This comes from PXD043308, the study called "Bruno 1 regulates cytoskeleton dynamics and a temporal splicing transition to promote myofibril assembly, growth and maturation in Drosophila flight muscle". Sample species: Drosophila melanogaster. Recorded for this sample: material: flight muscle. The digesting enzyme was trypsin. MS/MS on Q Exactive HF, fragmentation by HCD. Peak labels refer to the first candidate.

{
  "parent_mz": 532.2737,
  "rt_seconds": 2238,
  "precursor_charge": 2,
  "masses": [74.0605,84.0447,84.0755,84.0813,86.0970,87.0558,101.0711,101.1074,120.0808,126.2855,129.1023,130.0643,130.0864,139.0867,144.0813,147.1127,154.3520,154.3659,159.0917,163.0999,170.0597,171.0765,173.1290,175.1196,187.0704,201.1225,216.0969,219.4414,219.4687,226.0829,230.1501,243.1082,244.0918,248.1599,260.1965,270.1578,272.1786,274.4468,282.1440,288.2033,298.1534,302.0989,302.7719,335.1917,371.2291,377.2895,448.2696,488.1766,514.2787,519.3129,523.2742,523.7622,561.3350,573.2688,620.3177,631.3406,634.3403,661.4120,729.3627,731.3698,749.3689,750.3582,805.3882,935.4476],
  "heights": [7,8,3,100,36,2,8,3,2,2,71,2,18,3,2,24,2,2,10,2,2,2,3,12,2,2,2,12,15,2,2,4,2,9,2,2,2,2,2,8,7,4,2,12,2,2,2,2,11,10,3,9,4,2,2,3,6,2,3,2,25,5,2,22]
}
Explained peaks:
147.1127  y1
248.1599  y2
335.1917  y3
519.3129  y5
634.3403  y6
749.3689  y7
935.4476  y8
729.3627  b6
129.1023  y1-H2O
130.0864  y1-NH3
230.1501  y2-H2O
298.1534  b2-NH3
101.1074  a1
523.2742  precursor-H2O^2
523.7622  precursor-NH3^2
302.0989  int(DDA)
488.1766  int(WDDA)
74.0605  immonium T
84.0813  immonium K-NH3
86.0970  immonium L/I
159.0917  immonium W
Candidates:
#1 KWDDALSTK - 0.99
Calculated monoisotopic mass: 1062.5346 Da
Share of listed intensity explained: 71%
Backbone bonds with an ion: 7 of 8
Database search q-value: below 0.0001